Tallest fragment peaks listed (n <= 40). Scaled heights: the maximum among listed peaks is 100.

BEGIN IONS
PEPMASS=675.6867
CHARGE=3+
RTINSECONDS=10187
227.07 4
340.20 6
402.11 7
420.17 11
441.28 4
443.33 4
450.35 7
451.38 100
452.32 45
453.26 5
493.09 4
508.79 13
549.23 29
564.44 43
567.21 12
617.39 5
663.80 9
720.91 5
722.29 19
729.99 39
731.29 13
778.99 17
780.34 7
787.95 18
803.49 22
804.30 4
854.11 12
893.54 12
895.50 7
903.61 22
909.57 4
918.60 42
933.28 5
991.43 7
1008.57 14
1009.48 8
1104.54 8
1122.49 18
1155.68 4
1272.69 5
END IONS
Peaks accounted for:
451.38  y1
564.44  y2
903.61  y5
508.79  y6^2
729.99  y10^2
803.49  y11^2
854.11  y12^2
918.60  y13^2
420.17  b3
567.21  b4
1122.49  b9
731.29  b12^2
787.95  b13^2
720.91  y10-H2O^2
909.57  y13-H2O^2
402.11  b3-H2O
549.23  b4-H2O
991.43  b8-H2O
1104.54  b9-H2O
722.29  b12-H2O^2
778.99  b13-H2O^2
Peptide matches: {"[+42.0106]-M[+15.9949]ETFDPTELPELLK[+304.2071]": "confident"}
Formula: C85[13C]7H146N16[15N]2O30S; Monoisotopic mass: 2024.0349 Da; Share of listed intensity explained: 74%; Bond coverage: 8 of 13; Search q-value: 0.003; From protein: DNA primase small subunit (PRIM1, P49642); Location: 1-14; Protein's organism: Homo sapiens; Neutral mass: 2024.038 Da

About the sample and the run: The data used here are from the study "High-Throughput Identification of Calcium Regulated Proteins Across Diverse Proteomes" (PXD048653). This sample is of Homo sapiens origin. Recorded for this sample: strain: HEK293T; material: cell lysate, soluble fraction after heating; treatment: thermal gradient 42-62 °C (PISA); fraction: 2. Enzyme: trypsin. Acquisition: CID on Orbitrap Eclipse. Low-resolution MS/MS; allow 0.5 m/z on fragment masses.